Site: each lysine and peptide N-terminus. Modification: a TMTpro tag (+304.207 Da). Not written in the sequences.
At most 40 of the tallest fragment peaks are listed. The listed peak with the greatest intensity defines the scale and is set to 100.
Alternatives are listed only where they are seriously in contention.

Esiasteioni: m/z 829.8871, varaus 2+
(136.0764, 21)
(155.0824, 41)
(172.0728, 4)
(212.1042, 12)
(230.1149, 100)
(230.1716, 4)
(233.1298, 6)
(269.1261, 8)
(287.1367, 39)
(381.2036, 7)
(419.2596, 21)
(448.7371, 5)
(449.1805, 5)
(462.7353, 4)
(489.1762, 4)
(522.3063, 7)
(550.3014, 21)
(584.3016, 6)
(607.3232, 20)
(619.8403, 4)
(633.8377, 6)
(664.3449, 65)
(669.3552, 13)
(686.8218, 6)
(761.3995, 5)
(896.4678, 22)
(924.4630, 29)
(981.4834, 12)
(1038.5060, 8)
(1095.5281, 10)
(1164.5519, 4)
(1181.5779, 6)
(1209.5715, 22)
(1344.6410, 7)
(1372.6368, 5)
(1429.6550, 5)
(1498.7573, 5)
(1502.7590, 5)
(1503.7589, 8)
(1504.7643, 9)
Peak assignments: {"230.11": "y_3", "664.34": "b_4", "155.08": "GP internal", "287.14": "y_4", "924.46": "b_6", "896.47": "a_6", "1209.57": "b_10", "419.26": "b_1", "550.30": "b_2", "136.08": "imm Y", "607.32": "b_3", "212.10": "y_3-H2O", "981.48": "b_7", "1095.53": "b_9", "1038.51": "b_8", "269.13": "y_4-H2O", "1344.64": "a_11", "522.31": "a_2", "1181.58": "a_10", "1429.66": "b_12", "1372.64": "b_11", "761.40": "b_5", "172.07": "GN internal"}
ID: NMGGPYGGGNYGPGG
Estimated confidence: 99%
Chemical formula: C65[13C]7H104N18[15N]2O23S
Intensity explained: 83%
Bonds covered: 12 of 14
From protein: Heterogeneous nuclear ribonucleoproteins A2/B1 (Hnrnpa2b1, O88569)
Residues: 326-340
Species: Mus musculus
Neutral mass: 1657.760 Da
Order not shown by the fragments: P13-G15

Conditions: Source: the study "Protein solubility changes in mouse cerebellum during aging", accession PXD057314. Species of origin: Mus musculus. Tissue fractions separated on short gels, in-gel trypsin digestion, TMT 18-plex labelling, pooling, basic pH RP offline fractionation, then nano C18 RP LC-MS/MS (90 min) on Orbitrap Exploris 480 in data-dependent HCD mode. Sample details: run type: fraction series; material: cerebellum; fraction: 64. Digestion enzyme: trypsin. Fragment spectra were generated by HCD and measured on Orbitrap Exploris 480.